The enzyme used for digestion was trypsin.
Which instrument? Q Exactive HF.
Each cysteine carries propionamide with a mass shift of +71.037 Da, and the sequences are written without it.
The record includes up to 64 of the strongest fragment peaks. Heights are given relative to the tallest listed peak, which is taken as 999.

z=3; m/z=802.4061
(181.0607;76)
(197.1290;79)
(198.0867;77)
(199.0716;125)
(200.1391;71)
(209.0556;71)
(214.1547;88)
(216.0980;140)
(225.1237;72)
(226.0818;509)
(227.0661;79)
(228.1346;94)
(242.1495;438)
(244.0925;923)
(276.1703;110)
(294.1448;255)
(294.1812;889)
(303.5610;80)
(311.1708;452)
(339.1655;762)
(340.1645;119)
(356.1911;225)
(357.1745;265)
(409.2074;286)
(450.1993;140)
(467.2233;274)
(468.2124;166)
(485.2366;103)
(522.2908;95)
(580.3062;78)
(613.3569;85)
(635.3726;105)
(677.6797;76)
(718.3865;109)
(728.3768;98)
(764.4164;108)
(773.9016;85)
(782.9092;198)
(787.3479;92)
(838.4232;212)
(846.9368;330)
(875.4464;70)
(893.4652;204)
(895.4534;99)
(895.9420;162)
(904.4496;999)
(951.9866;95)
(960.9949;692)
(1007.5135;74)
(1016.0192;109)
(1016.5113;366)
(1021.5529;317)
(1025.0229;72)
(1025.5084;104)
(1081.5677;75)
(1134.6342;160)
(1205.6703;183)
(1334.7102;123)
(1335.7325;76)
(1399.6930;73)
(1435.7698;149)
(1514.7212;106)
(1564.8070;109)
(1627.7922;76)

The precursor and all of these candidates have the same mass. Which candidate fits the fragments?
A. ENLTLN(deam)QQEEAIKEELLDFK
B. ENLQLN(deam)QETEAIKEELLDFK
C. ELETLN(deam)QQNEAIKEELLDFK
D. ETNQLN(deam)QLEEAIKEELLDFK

Choice B, ENLQLN(deam)QETEAIKEELLDFK. In terms of matched b and y ions, the counts are 14 for A, 22 for B, 10 for C and 10 for D.

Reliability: confident
Fragment ions: {"y15^2+": 904.45, "b2": 244.09, "y2": 294.18, "b3-H2O": 339.17, "y16^2+": 960.99, "b2-H2O": 226.08, "LQ internal": 242.15, "y17-NH3^2+": 1016.51, "y14^2+": 846.94, "y8": 1021.55, "y3": 409.21, "b4-H2O": 467.22, "b3": 357.17, "NLQ internal": 356.19, "y14-NH3^2+": 838.42, "y7": 893.47, "y13^2+": 782.91, "y10": 1205.67, "b4-NH3": 468.21, "y15-NH3^2+": 895.94, "y9": 1134.63, "y12": 1435.77, "a2": 216.10, "y11": 1334.71, "y2-H2O": 276.17, "y13": 1564.81, "y17-H2O^2+": 1016.02, "y12^2+": 718.39, "y6": 764.42, "y5": 635.37, "b4": 485.24, "y15-H2O^2+": 895.45, "y16-H2O^2+": 951.99, "y4": 522.29, "NL internal": 228.13, "LQ-CO internal": 214.15, "y13-H2O^2+": 773.90, "b2-NH3": 227.07, "b5-H2O": 580.31, "y18^2+": 1081.57, "y17^2+": 1025.02, "NL-CO internal": 200.14, "y7-H2O": 875.45}